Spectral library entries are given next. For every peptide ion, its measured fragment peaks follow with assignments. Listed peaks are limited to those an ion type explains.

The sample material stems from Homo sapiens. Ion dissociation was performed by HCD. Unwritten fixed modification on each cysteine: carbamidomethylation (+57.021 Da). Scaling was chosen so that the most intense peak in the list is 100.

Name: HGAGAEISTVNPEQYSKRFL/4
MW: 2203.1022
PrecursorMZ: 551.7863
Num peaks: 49
110.072 6 imm. H
120.081 5 imm. F
136.076 5 imm. Y
171.077 4 int ST-H2O
173.129 10 int IS-CO
189.088 5 int ST
195.091 5 b2
199.109 5 int PE-CO
201.124 6 int IS
214.120 4 int VN
227.103 8 int PE
318.661 4 b7^2
323.145 5 b4
353.170 8 b8-H2O^2
355.162 9 int PEQ
362.176 3 b8^2
389.877 5 y9^3
394.185 22 b5
403.695 4 b9-H2O^2
435.272 8 y3
462.752 4 y7-NH3^2
471.265 5 y7^2
495.233 10 a6
505.215 7 b6-H2O
523.228 100 b6
526.781 6 y8-H2O^2
535.790 4 y8^2
563.369 4 y4
575.801 4 y9-NH3^2
584.314 70 y9^2
608.318 8 a7
632.823 11 y10-NH3^2
636.311 23 b7
641.335 36 y10^2
650.403 14 y5
690.870 8 y11^2
705.334 10 b8-H2O
741.395 4 y12^2
741.897 5 y12^2 13C
784.911 9 y13^2
785.413 11 y13^2 13C
806.381 11 b9-H2O
813.465 21 y6
824.388 5 b9
924.496 4 y7-NH3
941.525 21 y7
1070.564 8 y8
1167.621 28 y9
1281.666 6 y10
Chance of being right: 0.99

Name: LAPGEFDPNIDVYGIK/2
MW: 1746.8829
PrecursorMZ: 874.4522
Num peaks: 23
120.081 5 imm. F
129.103 10 y1-H2O
136.076 4 imm. Y
147.113 9 y1
155.082 14 int PG
157.134 5 a2
284.125 33 int PGE
317.220 7 y3
431.196 15 int PGEF
440.215 5 int DPNI
480.285 14 y4
509.786 4 y9^2
546.222 70 int PGEFD
579.356 8 y5
694.382 11 y6
773.383 5 y14-H2O^2
782.392 88 y14^2
817.910 9 y15^2
1018.561 100 y9
1133.586 22 y10
1280.657 19 y11
1409.696 5 y12
1466.723 10 y13
Chance of being right: 0.99

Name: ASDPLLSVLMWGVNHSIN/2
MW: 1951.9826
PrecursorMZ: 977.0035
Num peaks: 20
183.150 22 int PL-CO
211.144 67 int PL
300.191 17 int LSV
324.229 76 int PLL
371.157 35 b4
470.237 25 y4
484.241 69 b5
579.316 28 b6-H2O
584.284 39 y5
597.325 37 b6
683.343 22 y6
684.357 26 b7
740.371 70 y7
765.417 26 b8-H2O
926.461 78 y8
1057.502 77 y9
1170.573 78 y10
1339.663 31 y12-NH3
1356.693 100 y12
1469.774 33 y13
Chance of being right: 0.99

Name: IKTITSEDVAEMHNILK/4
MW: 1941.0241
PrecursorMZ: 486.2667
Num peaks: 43
110.072 10 imm. H
129.103 99 y1-H2O
130.087 29 y1-NH3
147.113 48 y1
171.077 13 int TS-H2O
171.114 9 int VA
173.093 10 int AE-CO
187.109 64 int DV-CO
187.145 40 y3^2
189.088 29 int TS
199.072 12 int SE-H2O
201.088 18 int AE
215.104 30 int DV
215.139 14 int TI
217.083 28 int SE
227.067 10 int ED-H2O
242.187 22 b2
245.078 13 int ED
260.198 24 y2
286.142 8 int DVA
315.240 8 a3
325.225 9 b3-H2O
332.110 27 int SED
343.236 16 b3
378.217 26 y6^2
383.152 10 int MHN
433.733 24 y7-H2O^2
442.737 14 y7^2
444.284 19 int KTIT
478.257 100 y8^2
496.237 8 int MHNI
527.793 30 y9^2
557.366 7 b5
585.306 46 y10^2
610.323 7 y16^3
624.387 45 y5
640.819 12 y11-H2O^2
649.823 14 y11^2
693.345 17 y12^2
755.427 49 y6
884.468 41 y7
888.470 19 b8
955.506 74 y8
Chance of being right: 0.98